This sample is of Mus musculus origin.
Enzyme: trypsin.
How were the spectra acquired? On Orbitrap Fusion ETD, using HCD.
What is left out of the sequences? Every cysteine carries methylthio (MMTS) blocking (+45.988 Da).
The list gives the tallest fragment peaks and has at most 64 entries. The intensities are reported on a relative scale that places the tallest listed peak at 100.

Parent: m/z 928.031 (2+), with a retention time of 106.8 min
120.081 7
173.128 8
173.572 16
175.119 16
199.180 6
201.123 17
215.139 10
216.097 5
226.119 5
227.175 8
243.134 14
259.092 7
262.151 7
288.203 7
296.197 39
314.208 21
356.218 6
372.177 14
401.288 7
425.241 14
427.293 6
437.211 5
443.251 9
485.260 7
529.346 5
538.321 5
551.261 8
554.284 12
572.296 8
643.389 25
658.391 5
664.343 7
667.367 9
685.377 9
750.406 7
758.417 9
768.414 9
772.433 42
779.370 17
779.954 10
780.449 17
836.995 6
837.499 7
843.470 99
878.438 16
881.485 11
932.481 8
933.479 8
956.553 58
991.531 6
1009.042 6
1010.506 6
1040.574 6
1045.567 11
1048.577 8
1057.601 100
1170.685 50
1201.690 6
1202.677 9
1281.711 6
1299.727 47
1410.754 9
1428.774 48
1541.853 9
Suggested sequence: LSLLEELTLAENQLLR (prob. 99%)
Calculated monoisotopic mass: 1854.0462 Da; Explained intensity: 74%; Source protein: Mimecan (Ogn, Q62000); Position in protein: 166-181; Neutral mass: 1854.047 Da; Order taken from the database: L1-S2
Ions assigned:
* 173.128 = a2
* 175.119 = y1
* 199.180 = internal LL-CO
* 201.123 = b2
* 215.139 = internal LT
* 227.175 = internal LL
* 243.134 = internal LE
* 259.092 = internal EE
* 288.203 = y2
* 296.197 = b3-H2O
* 314.208 = b3
* 356.218 = internal LLE
* 372.177 = internal LEE
* 401.288 = y3
* 427.293 = b4
* 443.251 = internal SLLE
* 485.260 = internal LLEE
* 529.346 = y4
* 538.321 = b5-H2O
* 643.389 = y5
* 667.367 = b6-H2O
* 685.377 = b6
* 772.433 = y6
* 780.449 = b7-H2O
* 843.470 = y7
* 956.553 = y8
* 1040.574 = y9-NH3
* 1057.601 = y9
* 1170.685 = y10
* 1281.711 = y11-H2O
* 1299.727 = y11
* 1410.754 = y12-H2O
* 1428.774 = y12
* 1541.853 = y13